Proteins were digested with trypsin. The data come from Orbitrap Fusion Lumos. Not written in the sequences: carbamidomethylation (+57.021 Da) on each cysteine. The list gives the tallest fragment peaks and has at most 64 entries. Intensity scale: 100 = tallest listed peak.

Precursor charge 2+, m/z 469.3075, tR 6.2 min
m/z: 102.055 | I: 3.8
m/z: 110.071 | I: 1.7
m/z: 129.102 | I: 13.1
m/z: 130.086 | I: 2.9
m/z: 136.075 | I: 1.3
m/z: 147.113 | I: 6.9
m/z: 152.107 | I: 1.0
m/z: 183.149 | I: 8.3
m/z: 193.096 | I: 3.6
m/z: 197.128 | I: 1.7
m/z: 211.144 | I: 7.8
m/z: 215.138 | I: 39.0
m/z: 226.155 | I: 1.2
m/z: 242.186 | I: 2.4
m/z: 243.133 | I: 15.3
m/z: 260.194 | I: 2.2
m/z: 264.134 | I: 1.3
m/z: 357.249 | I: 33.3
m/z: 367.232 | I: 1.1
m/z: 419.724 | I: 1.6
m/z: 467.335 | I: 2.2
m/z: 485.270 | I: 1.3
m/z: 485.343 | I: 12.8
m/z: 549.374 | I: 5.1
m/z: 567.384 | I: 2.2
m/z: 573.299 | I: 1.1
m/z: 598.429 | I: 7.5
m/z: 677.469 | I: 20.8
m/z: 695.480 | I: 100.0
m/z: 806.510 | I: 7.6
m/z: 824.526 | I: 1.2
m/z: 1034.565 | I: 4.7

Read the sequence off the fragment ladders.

The precursor is at m/z 469.3075, its charge is 2+, and its neutral mass is 936.600 Da.

In the y series, reading runs from the C-terminus and begins at water plus a proton (19.018):
y1 147.113: +128.095 = K
y2 260.194: +113.081 = L/I
y3 357.249: +97.055 = P
y4 485.343: +128.094 = K
y5 598.429: +113.086 = L/I
y6 695.480: +97.051 = P
y7 824.526: +129.046 = E
MH+ exceeds the last y ion by 113.08, corresponding to L/I

Assigned peptide LEPLKPLK, theoretical mass 936.601 Da. Note that the steps do not separate L from I.

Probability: 99%
Fragment annotation: 102.055 immonium E | 129.102 y1-H2O | 130.086 y1-NH3 | 147.113 y1 | 183.149 internal PL-CO | 211.144 internal PL | 215.138 a2 | 226.155 internal KP | 242.186 y2-H2O | 243.133 b2 | 260.194 y2 | 357.249 y3 | 467.335 y4-H2O | 485.343 y4 | 549.374 internal PLKPL | 598.429 y5 | 695.480 y6 | 806.510 y7-H2O | 824.526 y7